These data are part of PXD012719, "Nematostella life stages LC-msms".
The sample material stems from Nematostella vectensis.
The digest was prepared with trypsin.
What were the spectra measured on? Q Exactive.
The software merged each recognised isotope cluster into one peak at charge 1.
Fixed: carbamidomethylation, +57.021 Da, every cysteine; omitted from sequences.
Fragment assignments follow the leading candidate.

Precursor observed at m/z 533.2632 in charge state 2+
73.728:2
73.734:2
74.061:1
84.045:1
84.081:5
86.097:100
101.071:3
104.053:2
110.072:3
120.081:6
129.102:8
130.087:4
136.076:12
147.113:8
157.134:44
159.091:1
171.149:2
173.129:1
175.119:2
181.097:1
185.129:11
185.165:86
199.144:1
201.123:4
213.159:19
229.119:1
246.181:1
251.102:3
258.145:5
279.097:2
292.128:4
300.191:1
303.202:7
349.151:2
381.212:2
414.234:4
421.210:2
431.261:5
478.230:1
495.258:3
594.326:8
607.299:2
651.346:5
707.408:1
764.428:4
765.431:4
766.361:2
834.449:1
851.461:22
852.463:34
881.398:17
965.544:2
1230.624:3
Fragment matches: 147.113 (y1), 381.212 (y3), 495.258 (y4), 594.326 (y5), 651.346 (y6), 766.361 (y7), 881.398 (y8), 185.129 (b2), 129.102 (y1-H2O), 130.087 (y1-NH3), 478.230 (y4-NH3), 157.134 (a2), 201.123 (internal ID-CO), 229.119 (internal ID), 349.151 (internal NSF), 84.081 (immonium K-NH3), 86.097 (immonium L/I), 120.081 (immonium F)
Sequences that fit: {"AIDDGVNSFK": "99%"}
Monoisotopic mass: 1064.5138 Da
Matched intensity: 48%
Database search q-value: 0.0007
Protein: T-complex protein 1 subunit theta (NEMVEDRAFT_v1g244189, A7SBU6)